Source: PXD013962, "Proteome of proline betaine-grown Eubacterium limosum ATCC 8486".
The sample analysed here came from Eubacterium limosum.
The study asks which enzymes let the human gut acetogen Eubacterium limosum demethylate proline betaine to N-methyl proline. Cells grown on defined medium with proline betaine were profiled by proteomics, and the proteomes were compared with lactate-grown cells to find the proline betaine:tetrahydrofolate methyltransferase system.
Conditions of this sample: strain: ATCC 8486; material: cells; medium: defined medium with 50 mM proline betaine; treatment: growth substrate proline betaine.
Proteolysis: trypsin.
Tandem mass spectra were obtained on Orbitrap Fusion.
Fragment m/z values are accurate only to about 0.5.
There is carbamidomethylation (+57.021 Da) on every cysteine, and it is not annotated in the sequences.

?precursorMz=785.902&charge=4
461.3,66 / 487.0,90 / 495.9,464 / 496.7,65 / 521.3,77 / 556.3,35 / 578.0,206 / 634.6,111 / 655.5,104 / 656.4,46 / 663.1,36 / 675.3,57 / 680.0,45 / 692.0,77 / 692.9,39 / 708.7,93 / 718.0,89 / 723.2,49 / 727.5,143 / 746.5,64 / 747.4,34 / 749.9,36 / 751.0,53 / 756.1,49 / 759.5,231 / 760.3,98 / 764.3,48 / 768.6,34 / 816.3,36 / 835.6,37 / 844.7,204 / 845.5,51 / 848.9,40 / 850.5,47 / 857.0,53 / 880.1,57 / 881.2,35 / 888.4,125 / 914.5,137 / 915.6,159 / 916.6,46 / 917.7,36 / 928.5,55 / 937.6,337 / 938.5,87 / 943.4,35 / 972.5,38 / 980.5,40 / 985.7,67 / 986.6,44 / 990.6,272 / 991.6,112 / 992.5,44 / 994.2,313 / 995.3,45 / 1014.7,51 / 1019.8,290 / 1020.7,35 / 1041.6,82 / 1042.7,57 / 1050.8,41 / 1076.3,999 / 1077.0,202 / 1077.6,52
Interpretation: AIADKENADLILDAGDAFHGLPFATIEQGK
Confidence: 0.99
Mods: none | Monoisotopic mass: 3139.5826 Da | Explained intensity: 60% | Cleavages seen: 12 of 29 | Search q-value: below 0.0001 | Neutral mass: 3139.579 Da | Residues whose order the peaks leave open: A1-D9, G15-A17, F18-G20, P22-F23, T25-I26, E27-K30
Assignments:
461.3,66 y4+ / 487.0,90 unknown / 495.9,464 y9++ / 496.7,65 unknown / 521.3,77 unknown / 556.3,35 y5-H2O+ / 578.0,206 b11++ / 634.6,111 b12++ / 655.5,104 unknown / 656.4,46 unknown / 663.1,36 unknown / 675.3,57 y6+ / 680.0,45 unknown / 692.0,77 unknown / 692.9,39 unknown / 708.7,93 unknown / 718.0,89 b21+++ / 723.2,49 unknown / 727.5,143 b14++ / 746.5,64 y7+ / 747.4,34 y7+ 13C / 749.9,36 unknown / 751.0,53 unknown / 756.1,49 unknown / 759.5,231 unknown / 760.3,98 unknown / 764.3,48 unknown / 768.6,34 unknown / 816.3,36 unknown / 835.6,37 unknown / 844.7,204 y16++ / 845.5,51 unknown / 848.9,40 b17++ / 850.5,47 unknown / 857.0,53 unknown / 880.1,57 y17++ / 881.2,35 unknown / 888.4,125 unknown / 914.5,137 unknown / 915.6,159 unknown / 916.6,46 unknown / 917.7,36 unknown / 928.5,55 b9+ / 937.6,337 y18++ / 938.5,87 unknown / 943.4,35 unknown / 972.5,38 y9-H2O+ / 980.5,40 unknown / 985.7,67 unknown / 986.6,44 unknown / 990.6,272 y9+ / 991.6,112 y9+ 13C / 992.5,44 unknown / 994.2,313 y19++ / 995.3,45 unknown / 1014.7,51 unknown / 1019.8,290 b20++ / 1020.7,35 unknown / 1041.6,82 b10+ / 1042.7,57 b10+ 13C / 1050.8,41 unknown / 1076.3,999 b21++ / 1077.0,202 unknown / 1077.6,52 unknown